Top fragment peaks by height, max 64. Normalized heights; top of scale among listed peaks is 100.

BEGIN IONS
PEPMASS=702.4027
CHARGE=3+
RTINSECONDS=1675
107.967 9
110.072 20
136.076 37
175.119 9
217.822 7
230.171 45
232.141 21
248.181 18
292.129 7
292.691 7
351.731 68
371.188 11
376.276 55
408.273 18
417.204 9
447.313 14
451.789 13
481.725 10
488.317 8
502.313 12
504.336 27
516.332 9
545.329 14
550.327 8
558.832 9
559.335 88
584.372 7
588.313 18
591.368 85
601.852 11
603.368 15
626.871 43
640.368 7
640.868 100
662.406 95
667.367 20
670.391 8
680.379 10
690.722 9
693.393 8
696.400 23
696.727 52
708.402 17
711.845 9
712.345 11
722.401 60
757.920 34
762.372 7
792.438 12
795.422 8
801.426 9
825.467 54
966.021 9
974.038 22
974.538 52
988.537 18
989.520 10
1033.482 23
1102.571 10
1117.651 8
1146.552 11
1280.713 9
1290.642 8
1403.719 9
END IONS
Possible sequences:
* [+229.1629]-K[+229.1629]DISTNYYASQK[+229.1629]	near certain, 99%
Bond coverage: 10 of 11; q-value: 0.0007; Organism: Rattus norvegicus; Measured neutral mass: 2104.186 Da
Annotated peaks: immonium Y 136.076 | intact tag 230.171 | b2++ 351.731 | y1+ 376.276 | b3++ 408.273 | b4++ 451.789 | b5++ 502.313 | y2+ 504.336 | b6-H2O++ 550.327 | b6++ 559.335 | y3+ 591.368 | b7++ 640.868 | y4+ 662.406 | parent-H2O+++ 696.400 | parent-NH3+++ 696.727 | b8++ 722.401 | b9++ 757.920 | b10-H2O++ 792.438 | b10++ 801.426 | y5+ 825.467 | y6+ 988.537 | y7+ 1102.571 | b6+ 1117.651 | b7+ 1280.713 | y9+ 1290.642 | y10+ 1403.719

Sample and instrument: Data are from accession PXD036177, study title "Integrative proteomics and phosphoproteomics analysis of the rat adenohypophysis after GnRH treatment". This sample is of Rattus norvegicus origin. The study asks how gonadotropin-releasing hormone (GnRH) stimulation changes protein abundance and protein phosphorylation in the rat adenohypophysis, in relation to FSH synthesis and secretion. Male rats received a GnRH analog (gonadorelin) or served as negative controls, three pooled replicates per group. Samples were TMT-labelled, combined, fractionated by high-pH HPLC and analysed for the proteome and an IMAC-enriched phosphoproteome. Experimental condition: material: adenohypophysis; multiplexed conditions: negative control and GnRH (gonadorelin) treated. Enzymatic digestion was performed using trypsin. Instrument: Q Exactive HF (fragmentation by HCD).